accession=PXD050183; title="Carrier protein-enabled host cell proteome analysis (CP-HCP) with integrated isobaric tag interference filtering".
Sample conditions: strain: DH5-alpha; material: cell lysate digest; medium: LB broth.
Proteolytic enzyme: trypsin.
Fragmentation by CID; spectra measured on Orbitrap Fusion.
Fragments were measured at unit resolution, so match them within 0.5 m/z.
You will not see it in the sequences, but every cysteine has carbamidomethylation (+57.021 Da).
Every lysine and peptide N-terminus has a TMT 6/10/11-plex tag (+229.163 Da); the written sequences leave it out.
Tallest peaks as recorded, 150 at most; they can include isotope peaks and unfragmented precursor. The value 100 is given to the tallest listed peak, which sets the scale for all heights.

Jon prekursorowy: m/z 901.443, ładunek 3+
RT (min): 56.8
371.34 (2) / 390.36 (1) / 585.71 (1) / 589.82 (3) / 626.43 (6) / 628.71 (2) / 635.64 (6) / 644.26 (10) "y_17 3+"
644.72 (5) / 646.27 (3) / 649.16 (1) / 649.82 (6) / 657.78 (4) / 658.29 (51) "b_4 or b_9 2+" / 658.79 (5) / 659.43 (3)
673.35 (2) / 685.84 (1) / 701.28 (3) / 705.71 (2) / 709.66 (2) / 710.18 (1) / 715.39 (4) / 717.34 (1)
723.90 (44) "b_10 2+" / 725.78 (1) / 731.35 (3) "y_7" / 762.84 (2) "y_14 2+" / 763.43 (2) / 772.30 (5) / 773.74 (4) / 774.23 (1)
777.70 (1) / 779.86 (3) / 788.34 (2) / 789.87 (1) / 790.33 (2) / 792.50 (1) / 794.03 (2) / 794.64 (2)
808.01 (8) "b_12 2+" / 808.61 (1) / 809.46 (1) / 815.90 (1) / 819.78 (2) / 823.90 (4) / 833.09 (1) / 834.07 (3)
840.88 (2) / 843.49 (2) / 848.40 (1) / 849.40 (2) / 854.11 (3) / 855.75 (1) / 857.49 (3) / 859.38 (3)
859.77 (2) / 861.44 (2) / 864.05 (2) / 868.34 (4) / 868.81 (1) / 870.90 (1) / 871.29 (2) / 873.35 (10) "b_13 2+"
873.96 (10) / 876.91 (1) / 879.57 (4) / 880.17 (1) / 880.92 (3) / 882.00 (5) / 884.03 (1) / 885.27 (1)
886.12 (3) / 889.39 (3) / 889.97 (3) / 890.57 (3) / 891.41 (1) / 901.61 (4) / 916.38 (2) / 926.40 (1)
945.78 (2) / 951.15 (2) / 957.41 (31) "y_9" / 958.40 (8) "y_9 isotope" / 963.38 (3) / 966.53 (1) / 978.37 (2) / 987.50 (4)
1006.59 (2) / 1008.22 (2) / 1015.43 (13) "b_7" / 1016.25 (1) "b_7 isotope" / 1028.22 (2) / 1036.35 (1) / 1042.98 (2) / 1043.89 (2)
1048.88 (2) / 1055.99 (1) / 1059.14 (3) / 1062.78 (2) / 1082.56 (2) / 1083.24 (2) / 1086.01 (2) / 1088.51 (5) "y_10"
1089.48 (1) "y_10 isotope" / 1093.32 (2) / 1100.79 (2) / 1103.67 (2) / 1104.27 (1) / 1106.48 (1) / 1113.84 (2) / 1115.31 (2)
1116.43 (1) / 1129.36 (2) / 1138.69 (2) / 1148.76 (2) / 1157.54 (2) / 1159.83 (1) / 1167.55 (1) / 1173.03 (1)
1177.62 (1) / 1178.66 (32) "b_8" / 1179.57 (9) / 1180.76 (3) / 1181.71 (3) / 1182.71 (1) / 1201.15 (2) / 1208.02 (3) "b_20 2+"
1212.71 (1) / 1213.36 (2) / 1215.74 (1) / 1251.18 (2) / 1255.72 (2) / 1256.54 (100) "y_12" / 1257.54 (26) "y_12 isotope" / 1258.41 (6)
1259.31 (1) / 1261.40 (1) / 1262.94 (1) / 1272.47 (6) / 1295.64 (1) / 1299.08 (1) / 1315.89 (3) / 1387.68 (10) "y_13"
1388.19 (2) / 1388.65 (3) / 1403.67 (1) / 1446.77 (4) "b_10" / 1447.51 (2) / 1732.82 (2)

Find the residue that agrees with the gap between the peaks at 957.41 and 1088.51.
The spacing comes out at 131.10. That corresponds to methionine (M), residue mass 131.04.

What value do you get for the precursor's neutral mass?
Take the m/z, subtract 1.00728, multiply what remains by 3, and you get 2701.307 Da.

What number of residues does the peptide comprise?
Residue count: 22.

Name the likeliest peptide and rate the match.
ITTLNENYHMPAMPEGAEEGIR
Assignment confidence: almost certain

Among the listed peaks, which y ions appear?
y7, y9, y10, y12, y13, y14 and y17.

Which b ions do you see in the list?
b7, b8, b10, b12, b13 and b20.

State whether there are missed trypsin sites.
Zero missed sites.

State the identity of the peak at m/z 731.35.
The peak at m/z 731.35 is y_7: the last 7 residues (GAEEGIR), charge 1+.